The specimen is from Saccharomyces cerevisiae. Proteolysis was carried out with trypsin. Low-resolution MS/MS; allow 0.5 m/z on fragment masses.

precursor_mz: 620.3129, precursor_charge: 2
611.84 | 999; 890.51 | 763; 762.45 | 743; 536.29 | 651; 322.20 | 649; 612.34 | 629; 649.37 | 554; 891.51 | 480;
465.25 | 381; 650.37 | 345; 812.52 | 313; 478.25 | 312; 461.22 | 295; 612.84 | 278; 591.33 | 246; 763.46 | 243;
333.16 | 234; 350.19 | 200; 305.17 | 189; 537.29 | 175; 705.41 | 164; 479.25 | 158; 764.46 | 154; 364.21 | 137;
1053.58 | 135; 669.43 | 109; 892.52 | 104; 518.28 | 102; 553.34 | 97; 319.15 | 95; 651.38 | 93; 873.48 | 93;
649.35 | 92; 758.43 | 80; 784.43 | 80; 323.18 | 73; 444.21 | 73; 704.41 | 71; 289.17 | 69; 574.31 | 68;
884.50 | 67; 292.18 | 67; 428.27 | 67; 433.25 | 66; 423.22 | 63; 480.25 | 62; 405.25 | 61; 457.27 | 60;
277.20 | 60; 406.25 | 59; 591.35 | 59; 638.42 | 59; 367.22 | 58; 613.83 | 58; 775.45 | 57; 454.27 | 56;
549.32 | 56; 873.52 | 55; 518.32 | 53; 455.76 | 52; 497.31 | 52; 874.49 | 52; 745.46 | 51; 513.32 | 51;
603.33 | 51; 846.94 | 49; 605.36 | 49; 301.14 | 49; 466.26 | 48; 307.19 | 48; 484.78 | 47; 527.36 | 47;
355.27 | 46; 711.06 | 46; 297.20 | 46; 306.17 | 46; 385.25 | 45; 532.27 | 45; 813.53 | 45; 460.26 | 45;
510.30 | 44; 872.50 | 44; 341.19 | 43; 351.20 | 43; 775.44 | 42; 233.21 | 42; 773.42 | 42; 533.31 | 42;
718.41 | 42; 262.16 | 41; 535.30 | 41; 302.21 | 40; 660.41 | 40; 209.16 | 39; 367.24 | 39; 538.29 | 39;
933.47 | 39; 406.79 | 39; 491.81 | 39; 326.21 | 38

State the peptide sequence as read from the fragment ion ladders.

The precursor ion at m/z 620.3129 carries charge 2+, so its neutral mass is 1238.611 Da.

From the C-terminus, the y series, with water plus one proton (19.018) as its origin:
y2 307.19: +288.17 = a gap that may be C(+57.02) + K/Q (this step gives no order)
y3 364.21: +57.02 = G
y4 465.25: +101.04 = T
y5 536.29: +71.04 = A
y6 649.37: +113.08 = L/I
y7 762.45: +113.08 = L/I
y8 890.51: +128.06 = K/Q
y9 1053.58: +163.07 = Y
From the final y ion to the full peptide (MH+): 186.04 = W

The b ions, taken from the N-terminus, build up from a proton (1.007):
b2 350.19: +349.18 = a gap that may be W + Y (this step gives no order)
b3 478.25: +128.06 = K/Q
b4 591.33: +113.08 = L/I
b5 704.41: +113.08 = L/I
b6 775.45: +71.04 = A
b8 933.47: +158.02 = a gap that may be A + S, or G + T (this step gives no order)
Remaining mass between the last b ion and MH+ - H2O: 288.14 = a gap that may be C(+57.02) + K/Q (this step gives no order)

Putting the steps together: WY(K/Q)LLATG<288.17>. This is not a full sequence. Leu and Ile weigh the same, so both are written L.

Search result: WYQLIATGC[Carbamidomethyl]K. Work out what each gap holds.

Gap 288.17 -> C[Carbamidomethyl]K (288.126)
The whole peptide comes to 1238.612 Da, against 1238.611 measured.

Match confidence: firm
Fragment annotation: [(289.17, "y2-H2O"), (307.19, "y2"), (322.20, "a2"), (333.16, "b2-NH3"), (350.19, "b2"), (351.20, "b2 M+1"), (364.21, "y3"), (460.26, "b3-H2O"), (461.22, "b3-NH3"), (465.25, "y4"), (466.26, "y4 M+1"), (478.25, "b3"), (518.28, "y5-H2O or y9-H2O 2+"), (536.29, "y5"), (537.29, "y5 M+1"), (574.31, "b4-NH3"), (591.33, "b4"), (649.37, "y6"), (704.41, "b5"), (745.46, "y7-NH3"), (758.43, "b6-NH3"), (762.45, "y7"), (763.46, "y7 M+1"), (775.45, "b6"), (872.50, "y8-H2O"), (873.48, "y8-NH3"), (890.51, "y8"), (891.51, "y8 M+1"), (933.47, "b8"), (1053.58, "y9")]